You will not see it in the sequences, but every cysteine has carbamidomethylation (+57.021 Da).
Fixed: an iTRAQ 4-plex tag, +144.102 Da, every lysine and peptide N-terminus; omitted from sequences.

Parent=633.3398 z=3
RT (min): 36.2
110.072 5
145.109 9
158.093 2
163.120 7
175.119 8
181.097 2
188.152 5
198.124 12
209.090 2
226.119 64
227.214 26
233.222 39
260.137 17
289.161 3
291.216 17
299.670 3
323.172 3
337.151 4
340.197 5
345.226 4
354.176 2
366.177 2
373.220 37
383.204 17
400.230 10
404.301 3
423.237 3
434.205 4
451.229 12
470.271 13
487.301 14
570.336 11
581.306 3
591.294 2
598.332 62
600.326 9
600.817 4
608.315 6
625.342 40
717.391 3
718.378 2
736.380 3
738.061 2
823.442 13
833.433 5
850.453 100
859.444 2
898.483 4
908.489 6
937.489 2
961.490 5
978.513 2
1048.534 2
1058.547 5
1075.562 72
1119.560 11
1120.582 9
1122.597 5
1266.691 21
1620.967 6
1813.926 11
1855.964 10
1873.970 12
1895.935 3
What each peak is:
* 175.119 = y1+
* 400.230 = y3+
* 625.342 = y5+
* 850.453 = y7+
* 978.513 = y8+
* 1075.562 = y9+
* 260.137 = b1+
* 373.220 = b2+
* 470.271 = b3+
* 598.332 = b4+
* 823.442 = b6+
* 158.093 = y1-NH3+
* 383.204 = y3-NH3+
* 608.315 = y5-NH3+
* 736.380 = y6-NH3+
* 833.433 = y7-NH3+
* 961.490 = y8-NH3+
* 1058.547 = y9-NH3+
* 581.306 = b4-NH3+
* 345.226 = a2+
* 570.336 = a4+
* 198.124 = int. PQ-CO
* 226.119 = int. PQ
* 323.172 = int. PQP
* 354.176 = int. QPQ
* 451.229 = int. PQPQ
* 145.109 = intact tag
Best match: DLPQPQPQPQPQPQR
Estimated confidence: 0.99
Modified residues: only the fixed ones
Elemental formula: C80[13C]3H132N25[15N]O25
Precursor error: +2.5 ppm
Explained intensity: 67%
Backbone bonds with an ion: 10 of 14
Precursor neutral mass: 1896.998 Da
Order not fixed by the main ion series: P5-Q6, P9-Q10, P11-Q12, P13-Q14

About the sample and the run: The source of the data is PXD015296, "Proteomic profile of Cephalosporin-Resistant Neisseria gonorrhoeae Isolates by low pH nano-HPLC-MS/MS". Species sampled: Neisseria gonorrhoeae. The study compares the whole-cell proteomes of three extended-spectrum cephalosporin-resistant Neisseria gonorrhoeae clinical isolates with the susceptible reference strain ATCC 49226 to explore resistance mechanisms. All four strains were labelled with iTRAQ 4plex, mixed, and fractionated by high-pH reversed-phase chromatography before low-pH nano-LC-MS/MS. The sample: material: cells; medium: GC agar; time: 20 h growth; extract: whole-cell lysate, tryptic peptides; itraq channels: reference strain ATCC 49226 (114) and three cephalosporin-resistant clinical isolates (115, 116, 117). The proteins were cleaved with trypsin. Data were collected on Q Exactive.